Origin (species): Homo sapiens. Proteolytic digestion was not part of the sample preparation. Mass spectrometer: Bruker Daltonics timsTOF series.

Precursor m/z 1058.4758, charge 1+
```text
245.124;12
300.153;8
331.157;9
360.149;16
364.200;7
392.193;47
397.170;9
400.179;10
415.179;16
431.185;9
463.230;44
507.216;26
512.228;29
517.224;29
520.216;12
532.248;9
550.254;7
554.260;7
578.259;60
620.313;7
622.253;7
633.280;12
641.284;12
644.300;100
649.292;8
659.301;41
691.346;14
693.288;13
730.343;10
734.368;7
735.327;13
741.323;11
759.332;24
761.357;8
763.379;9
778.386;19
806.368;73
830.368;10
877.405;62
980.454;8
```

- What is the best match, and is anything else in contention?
  * DIADPFFAY 99%

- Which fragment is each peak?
  245.124 internal PF, 300.153 b3, 360.149 internal DPF, 392.193 internal PFF, 397.170 b4-H2O, 400.179 y3, 415.179 b4, 431.185 internal ADPF, 463.230 internal PFFA, 507.216 internal DPFF, 512.228 b5, 641.284 b6-H2O, 644.300 y5, 659.301 b6, 741.323 y6-H2O, 759.332 y6, 806.368 b7, 830.368 y7, 877.405 b8

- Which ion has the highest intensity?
  The peak at m/z 644.300 belongs to y5, i.e. the last 5 residues (PFFAY), charge 1+.

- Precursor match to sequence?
  The calculated m/z equals 1058.4829; accordingly, the error equals -6.7 ppm.